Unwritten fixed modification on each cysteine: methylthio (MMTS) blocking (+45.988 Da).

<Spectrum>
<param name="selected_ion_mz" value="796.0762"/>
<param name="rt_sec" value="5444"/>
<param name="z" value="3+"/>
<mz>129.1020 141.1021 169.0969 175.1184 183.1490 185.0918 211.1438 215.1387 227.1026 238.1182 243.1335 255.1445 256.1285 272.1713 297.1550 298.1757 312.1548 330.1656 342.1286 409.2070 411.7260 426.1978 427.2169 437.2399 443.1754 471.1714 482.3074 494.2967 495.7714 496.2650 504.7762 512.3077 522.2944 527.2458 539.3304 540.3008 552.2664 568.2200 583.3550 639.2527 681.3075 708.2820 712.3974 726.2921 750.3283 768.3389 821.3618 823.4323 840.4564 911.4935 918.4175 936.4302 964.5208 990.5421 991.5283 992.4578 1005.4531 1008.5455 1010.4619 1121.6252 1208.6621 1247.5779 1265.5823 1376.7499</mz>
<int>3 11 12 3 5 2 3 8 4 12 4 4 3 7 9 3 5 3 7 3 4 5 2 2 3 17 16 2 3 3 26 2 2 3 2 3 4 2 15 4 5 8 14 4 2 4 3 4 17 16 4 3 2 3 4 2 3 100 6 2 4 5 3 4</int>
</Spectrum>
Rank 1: EISPLPEDEPASIPAQETPLPR
Assignment confidence: 99%
Alternative assignments: none close
Modified residues: none
Elemental formula: C105H168N26O37
Precursor mass error: +0.2 ppm
Matched intensity: 89%
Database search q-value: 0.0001
Protein match: Uncharacterized protein (AXG93_2381s1380, A0A176VQ56)
Measured neutral mass: 2385.207 Da
Labelled peaks: y1 +R 175.12 | y2 +P 272.17 | y4 +PL 482.31 | y5 +T 583.36 | y6 +E 712.40 | y7 +Q 840.46 | y8 +A 911.49 | y9 +P 1008.55 | y9^2+ 504.78 | y10 +I 1121.63 | y11 +S 1208.66 | y13 +PA 1376.75 | b2 +EI 243.13 | b3 +S 330.17 | b4 +P 427.22 | b5 +L 540.30 | b9 1010.46 | b12 +PAS 1265.58 | y2-17 255.14 | y7-17 823.43 | y7-18^2+ 411.73 | y9-18 990.54 | y9-18^2+ 495.77 | y9-17^2+ 496.27 | b3-18 312.15 | b4-18 409.21 | b5-18 522.29 | b9-18 992.46 | b12-18 1247.58 | a2 215.14 | a5 512.31 | internal-PA-28 141.10 | internal-PA 169.10 | internal-PL-28 183.15 | internal-SP 185.09 | internal-PL 211.14 | internal-PE 227.10 | internal-PAS-18 238.12 | internal-PAS 256.13 | internal-PAQ 297.16 | internal-ISP 298.18 | internal-PED 342.13 | internal-PAQE 426.20 | internal-PLPE 437.24 | internal-PEDE 471.17 | internal-PAQET 527.25 | internal-PLPED 552.27 | internal-PEDEP 568.22 | internal-PLPEDE 681.31

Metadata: Organism of origin: Marchantia polymorpha. The sample was digested using trypsin. MS instrument: Orbitrap Exploris 480 | fragmentation: HCD.